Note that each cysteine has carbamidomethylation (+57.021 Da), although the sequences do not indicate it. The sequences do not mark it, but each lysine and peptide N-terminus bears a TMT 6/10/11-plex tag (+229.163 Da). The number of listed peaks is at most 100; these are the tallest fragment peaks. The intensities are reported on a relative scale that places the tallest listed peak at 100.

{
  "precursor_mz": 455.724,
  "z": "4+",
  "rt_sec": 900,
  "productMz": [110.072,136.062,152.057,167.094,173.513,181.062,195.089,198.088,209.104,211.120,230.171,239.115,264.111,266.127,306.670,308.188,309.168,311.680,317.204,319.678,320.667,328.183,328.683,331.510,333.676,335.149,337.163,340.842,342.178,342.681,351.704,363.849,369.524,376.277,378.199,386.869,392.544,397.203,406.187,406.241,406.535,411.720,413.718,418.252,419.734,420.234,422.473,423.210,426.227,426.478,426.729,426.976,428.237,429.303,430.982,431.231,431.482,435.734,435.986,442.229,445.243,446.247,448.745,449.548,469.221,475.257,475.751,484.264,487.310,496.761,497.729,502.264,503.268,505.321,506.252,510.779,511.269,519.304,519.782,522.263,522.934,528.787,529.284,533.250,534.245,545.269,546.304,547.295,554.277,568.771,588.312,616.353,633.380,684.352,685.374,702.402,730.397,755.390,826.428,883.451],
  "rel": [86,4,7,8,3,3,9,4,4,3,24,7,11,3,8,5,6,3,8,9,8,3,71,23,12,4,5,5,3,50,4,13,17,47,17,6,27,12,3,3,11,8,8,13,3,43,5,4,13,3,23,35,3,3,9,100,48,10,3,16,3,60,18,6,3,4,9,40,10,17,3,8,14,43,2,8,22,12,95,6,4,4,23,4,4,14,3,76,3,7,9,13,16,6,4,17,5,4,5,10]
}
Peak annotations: 376.277 y1 +K | 505.321 y2 +E | 633.380 y3 +Q | 469.221 y5²⁺ +HS(+79.97) | 497.729 y6²⁺ +G | 533.250 y7²⁺ +A | 568.771 y8²⁺ +A | 317.204 b1 +S | 446.247 b2 +E | 547.295 b3 +T | 684.352 b4 +H | 342.681 b4²⁺ | 755.390 b5 +A | 378.199 b5²⁺ | 826.428 b6 +A | 413.718 b6²⁺ | 883.451 b7 +G | 442.229 b7²⁺ | 340.842 b8³⁺ +H | 487.310 y2-H2O | 616.353 y3-NH3 | 308.188 y3-H2O²⁺ | 702.402 y4-H3PO4 | 351.704 y4-H3PO4²⁺ | 420.234 y5-H3PO4²⁺ | 448.745 y6-H3PO4²⁺ | 484.264 y7-H3PO4²⁺ | 519.782 y8-H3PO4²⁺ | 588.312 y9-H3PO4²⁺ | 428.237 b2-H2O | 529.284 b3-H2O | 333.676 b4-H2O²⁺ | 545.269 b9-H3PO4²⁺ | 418.252 a2 | 519.304 a3 | 431.231 precursor-H3PO4⁴⁺ | 167.094 int(GH-CO) | 195.089 int(GH) | 209.104 int(HA) | 211.120 int(TH-CO) | 239.115 int(TH) | 266.127 int(AGH) | 337.163 int(HAAG) | 110.072 imm H | 230.171 intact tag | 431.482 precursor-H3PO4⁴⁺ iso1
Interpretation: SETHAAGHS(+79.97)QEK
ID confidence: secure
Modified residues: phosphorylation on S9; Formula: C67[13C]8H121N20[15N]2O28P; Monoisotopic mass: 1818.8667 Da; Protein match: Secretogranin-1 (CHGB, P05060); Position in protein: 217-228; Organism: Homo sapiens

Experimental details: organism=Homo sapiens. Recorded for this sample: material: pituitary tumour tissue; clinical group: non-functioning pituitary tumour; extract: TiO2 phosphopeptide enrichment; tmt channels: non-invasive/non-recurrent (126), invasive (127, 129), recurrent (130); fraction: bRPLC fraction 5. Digestion enzyme: trypsin. The fragmentation method was HCD, and the measurements were made on LTQ Orbitrap.